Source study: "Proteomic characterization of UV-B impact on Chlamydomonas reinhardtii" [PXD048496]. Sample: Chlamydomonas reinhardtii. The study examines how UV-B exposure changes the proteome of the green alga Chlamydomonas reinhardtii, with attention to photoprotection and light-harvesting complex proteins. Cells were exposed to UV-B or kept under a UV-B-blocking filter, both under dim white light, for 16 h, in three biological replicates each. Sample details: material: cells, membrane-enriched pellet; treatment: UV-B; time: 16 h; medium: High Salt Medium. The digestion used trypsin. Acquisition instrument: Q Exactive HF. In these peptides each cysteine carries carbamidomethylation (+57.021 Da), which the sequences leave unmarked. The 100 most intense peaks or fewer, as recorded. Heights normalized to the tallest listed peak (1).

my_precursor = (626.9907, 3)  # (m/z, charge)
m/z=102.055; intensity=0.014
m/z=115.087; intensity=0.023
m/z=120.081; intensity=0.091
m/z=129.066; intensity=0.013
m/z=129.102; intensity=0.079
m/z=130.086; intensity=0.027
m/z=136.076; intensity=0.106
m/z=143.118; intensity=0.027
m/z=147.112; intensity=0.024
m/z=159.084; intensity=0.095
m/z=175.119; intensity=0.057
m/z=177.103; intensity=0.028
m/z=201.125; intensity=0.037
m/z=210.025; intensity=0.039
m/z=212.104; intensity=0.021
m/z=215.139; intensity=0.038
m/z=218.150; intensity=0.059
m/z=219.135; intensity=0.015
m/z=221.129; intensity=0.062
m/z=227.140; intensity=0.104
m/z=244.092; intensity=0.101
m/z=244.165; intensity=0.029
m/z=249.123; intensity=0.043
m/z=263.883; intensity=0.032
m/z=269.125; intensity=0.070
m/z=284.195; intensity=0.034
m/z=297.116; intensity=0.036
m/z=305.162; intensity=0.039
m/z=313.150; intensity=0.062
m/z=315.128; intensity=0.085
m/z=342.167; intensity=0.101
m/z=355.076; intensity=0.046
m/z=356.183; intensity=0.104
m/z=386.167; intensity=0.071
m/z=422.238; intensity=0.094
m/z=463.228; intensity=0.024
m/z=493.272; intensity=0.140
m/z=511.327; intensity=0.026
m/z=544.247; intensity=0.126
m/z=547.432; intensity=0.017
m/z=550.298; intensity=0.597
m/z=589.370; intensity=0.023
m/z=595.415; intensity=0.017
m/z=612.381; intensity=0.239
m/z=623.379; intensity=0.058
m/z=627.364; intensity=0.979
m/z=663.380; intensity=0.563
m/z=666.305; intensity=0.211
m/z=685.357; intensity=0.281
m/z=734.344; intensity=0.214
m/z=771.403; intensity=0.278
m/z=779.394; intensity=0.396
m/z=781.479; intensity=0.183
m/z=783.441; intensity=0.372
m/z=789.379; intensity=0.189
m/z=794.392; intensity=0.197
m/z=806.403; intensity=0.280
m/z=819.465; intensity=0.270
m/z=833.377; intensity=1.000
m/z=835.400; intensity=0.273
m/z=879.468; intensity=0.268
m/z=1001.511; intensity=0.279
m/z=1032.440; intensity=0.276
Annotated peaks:
- 147.112: y1 +K
- 218.150: y2 +A
- 422.238: y4 +GF
- 493.272: y5 +A
- 550.298: y6 +G
- 663.380: y7 +L
- 819.465: y9 +GV
- 244.092: b3 +ADG
- 315.128: b4 +A
- 386.167: b5 +A
- 129.102: y1-H2O
- 130.086: y1-NH3
- 201.125: y2-NH3
- 297.116: b4-H2O
- 120.081: imm. F
Best match: ADGAAASATTAATGVLGAGFAK
Estimated probability: 99%
Modifications: none; Theoretical neutral mass: 1877.9483 Da; Bond coverage: 10 of 21; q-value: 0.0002; Source protein: Uncharacterized protein (CHLRE_03g145647v5, A0A2K3DVC5); Organism: Chlamydomonas reinhardtii